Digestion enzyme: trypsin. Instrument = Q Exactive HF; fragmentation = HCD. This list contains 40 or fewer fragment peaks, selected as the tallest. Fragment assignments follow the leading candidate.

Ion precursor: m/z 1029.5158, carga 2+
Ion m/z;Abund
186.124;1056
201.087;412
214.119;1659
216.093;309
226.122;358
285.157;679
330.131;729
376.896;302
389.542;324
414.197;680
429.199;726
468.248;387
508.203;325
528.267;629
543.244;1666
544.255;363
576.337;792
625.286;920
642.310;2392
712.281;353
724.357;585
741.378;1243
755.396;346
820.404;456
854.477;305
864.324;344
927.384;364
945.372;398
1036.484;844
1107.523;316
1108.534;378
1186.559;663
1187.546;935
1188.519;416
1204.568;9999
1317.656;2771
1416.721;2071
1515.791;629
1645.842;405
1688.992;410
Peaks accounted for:
m/z 576.34: y5
m/z 820.40: y7 +ED
m/z 1036.48: y9 +SE
m/z 1107.52: y10 +A
m/z 1204.57: y11 +P
m/z 1317.66: y12 +I
m/z 1416.72: y13 +V
m/z 1515.79: y14 +V
m/z 214.12: b2 +NV
m/z 285.16: b3 +A
m/z 414.20: b4 +E
m/z 543.24: b5 +E
m/z 642.31: b6 +V
m/z 741.38: b7 +V
m/z 1186.56: y11-H2O
m/z 1187.55: y11-NH3
m/z 625.29: b6-NH3
m/z 724.36: b7-NH3
m/z 186.12: a2
m/z 201.09: int(AE)
m/z 330.13: int(AEE)
m/z 429.20: int(VAEE)
m/z 1108.53: y10 13C
Plausible peptides:
* NVAEEVVIPASEEDTNTLK [possible, 50%]
* NVAEEVVLPASEEDTNTLK [possible, 50%]